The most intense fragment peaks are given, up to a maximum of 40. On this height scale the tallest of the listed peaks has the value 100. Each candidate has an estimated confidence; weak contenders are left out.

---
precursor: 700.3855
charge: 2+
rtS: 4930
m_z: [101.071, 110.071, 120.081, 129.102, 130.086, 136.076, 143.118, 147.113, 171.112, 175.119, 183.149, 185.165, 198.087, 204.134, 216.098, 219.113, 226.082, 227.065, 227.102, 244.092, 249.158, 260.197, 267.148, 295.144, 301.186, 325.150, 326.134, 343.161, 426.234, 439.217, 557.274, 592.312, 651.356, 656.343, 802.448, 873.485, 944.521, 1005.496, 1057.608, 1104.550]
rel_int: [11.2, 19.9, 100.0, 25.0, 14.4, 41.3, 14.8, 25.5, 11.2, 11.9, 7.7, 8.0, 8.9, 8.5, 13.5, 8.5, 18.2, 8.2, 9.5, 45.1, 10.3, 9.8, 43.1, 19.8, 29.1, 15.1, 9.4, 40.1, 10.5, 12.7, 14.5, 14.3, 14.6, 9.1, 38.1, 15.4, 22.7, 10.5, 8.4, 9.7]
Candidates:
  QDVIAAPISQMVK [very strong]
Formula: C61H106N16O19S
Intensity explained: 48%
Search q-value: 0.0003
What each peak is: 101.071 = a1+, 129.102 = y1-H2O+, 130.086 = y1-NH3+, 147.113 = y1+, 216.098 = a2+, 226.082 = b2-H2O+, 227.065 = b2-NH3+, 244.092 = b2+, 325.150 = b3-H2O+, 326.134 = b3-NH3+, 343.161 = b3+, 426.234 = int(PISQ), 439.217 = b4-NH3+, 557.274 = int(PISQM), 592.312 = y5+, 656.343 = int(PISQMV), 802.448 = y7+, 873.485 = y8+, 944.521 = y9+, 1057.608 = y10+

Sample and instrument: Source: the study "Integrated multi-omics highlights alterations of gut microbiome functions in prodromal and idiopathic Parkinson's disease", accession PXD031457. Fecal proteins reduced (DTT), alkylated (iodoacetamide), SP3 bead clean-up, trypsin digestion, two peptide elution fractions; nanoLC on Acclaim PepMap C18 coupled via TriVersa NanoMate to Q Exactive HF, full MS 350-1550 m/z at 120,000 resolution, label-free. Experimental condition: organism: human gut metagenome; material: feces. Protein digestion was performed with trypsin. The mass spectrometer used for acquisition was Q Exactive HF.